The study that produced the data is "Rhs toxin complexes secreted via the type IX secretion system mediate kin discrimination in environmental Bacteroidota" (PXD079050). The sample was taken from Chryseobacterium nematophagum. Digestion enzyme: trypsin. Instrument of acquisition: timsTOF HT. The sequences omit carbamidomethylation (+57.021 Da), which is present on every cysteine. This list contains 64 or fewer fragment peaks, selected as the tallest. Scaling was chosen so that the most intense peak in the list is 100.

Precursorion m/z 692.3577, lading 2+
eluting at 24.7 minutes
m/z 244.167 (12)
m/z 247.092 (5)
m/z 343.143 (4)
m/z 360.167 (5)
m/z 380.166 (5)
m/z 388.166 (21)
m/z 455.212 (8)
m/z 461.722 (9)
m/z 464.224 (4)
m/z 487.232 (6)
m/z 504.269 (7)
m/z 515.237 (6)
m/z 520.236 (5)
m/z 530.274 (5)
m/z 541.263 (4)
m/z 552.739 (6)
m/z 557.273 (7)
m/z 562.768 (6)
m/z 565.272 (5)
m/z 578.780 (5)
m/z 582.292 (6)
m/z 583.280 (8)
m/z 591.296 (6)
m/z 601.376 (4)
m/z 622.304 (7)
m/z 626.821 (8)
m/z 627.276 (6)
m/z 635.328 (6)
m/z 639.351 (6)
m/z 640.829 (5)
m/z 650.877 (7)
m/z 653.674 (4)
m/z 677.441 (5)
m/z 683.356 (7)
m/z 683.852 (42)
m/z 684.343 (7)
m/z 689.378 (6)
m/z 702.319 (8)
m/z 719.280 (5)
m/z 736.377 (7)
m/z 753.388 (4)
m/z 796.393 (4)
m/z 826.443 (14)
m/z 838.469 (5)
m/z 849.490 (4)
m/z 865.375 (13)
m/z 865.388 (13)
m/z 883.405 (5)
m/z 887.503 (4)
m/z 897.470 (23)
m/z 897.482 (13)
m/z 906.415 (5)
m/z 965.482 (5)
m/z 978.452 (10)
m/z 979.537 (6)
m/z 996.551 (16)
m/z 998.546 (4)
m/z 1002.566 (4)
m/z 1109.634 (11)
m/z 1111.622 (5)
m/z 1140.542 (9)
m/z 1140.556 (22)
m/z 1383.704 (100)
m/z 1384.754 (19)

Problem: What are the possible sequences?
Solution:
1. NCLVAHTSGSLPK (confidence 99%)

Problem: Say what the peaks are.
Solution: 244.167 y2; 360.167 a3; 388.166 b3; 461.722 b9-H2O^2; 487.232 b4; 626.821 y12-NH3^2; 635.328 y12^2; 683.356 precursor-H2O^2; 683.852 precursor-NH3^2; 689.378 y7; 796.393 b7; 826.443 y8; 865.388 b8-H2O; 883.405 b8; 897.482 y9; 979.537 y10-NH3; 996.551 y10; 1109.634 y11; 1140.542 b11; 1383.704 precursor

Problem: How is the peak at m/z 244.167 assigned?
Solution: The peak at m/z 244.167 is assigned to y2, which represents the last 2 residues (PK), charge 1+.

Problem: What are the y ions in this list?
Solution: y2, y7, y8, y9, y10, y11 and y12.

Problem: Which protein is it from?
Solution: DUF2520 domain-containing protein (D1632_02065, A0A3M7LFB7), residues 79 to 91; the same sequence is also encoded elsewhere (other genes: 1).

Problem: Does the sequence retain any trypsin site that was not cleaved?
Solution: No missed cleavages.